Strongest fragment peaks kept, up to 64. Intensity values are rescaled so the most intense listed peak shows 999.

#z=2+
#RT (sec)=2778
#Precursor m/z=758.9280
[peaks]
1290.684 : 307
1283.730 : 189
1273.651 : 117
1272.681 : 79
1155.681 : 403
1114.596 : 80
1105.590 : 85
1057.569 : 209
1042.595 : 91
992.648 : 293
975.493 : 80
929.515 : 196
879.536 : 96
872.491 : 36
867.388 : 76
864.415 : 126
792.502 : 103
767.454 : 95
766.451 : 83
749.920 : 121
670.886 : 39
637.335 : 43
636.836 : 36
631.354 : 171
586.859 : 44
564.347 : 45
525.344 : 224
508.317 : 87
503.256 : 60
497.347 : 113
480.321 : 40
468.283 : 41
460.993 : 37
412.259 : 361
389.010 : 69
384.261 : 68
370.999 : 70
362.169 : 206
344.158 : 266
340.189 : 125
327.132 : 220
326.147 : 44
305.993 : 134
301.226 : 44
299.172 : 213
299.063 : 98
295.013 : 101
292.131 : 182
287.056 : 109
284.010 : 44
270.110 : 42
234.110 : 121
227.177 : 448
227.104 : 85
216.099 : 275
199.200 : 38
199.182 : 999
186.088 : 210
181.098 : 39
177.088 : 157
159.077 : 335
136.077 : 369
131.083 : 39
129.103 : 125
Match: LIGQIKPELYQGTG, probability 98%
Protein match: Synaptotagmin-3 (SYT3, Q9BQG1) | Position in protein: 266-279 | Precursor neutral mass: 1515.841 Da
Labelled peaks: imm. Y at 136.077; y(2)-H2O at 159.077; y(2) at 177.088; internal GQ at 186.088; a(2) at 199.182; y(3)-H2O at 216.099; internal PE at 227.104; b(2) at 227.177; y(3) at 234.110; internal YQ at 292.131; internal IGQ at 299.172; internal PEL at 340.189; y(4)-H2O at 344.158; y(4) at 362.169; a(4) at 384.261; b(4) at 412.259; internal IKPE at 468.283; a(5) at 497.347; internal PELY at 503.256; b(5)-NH3 at 508.317; b(5) at 525.344; y(12)-H2O²⁺ at 636.836; y(12)-NH3²⁺ at 637.335; b(12)²⁺ at 670.886; p-H2O²⁺ at 749.920; y(8) at 864.415; b(8) at 879.536; y(9)-NH3 at 975.493; y(10) at 1105.590; b(10) at 1155.681; y(12)-NH3 at 1273.651; y(12) at 1290.684

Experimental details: Sample organism: Homo sapiens. Dissociation method: HCD.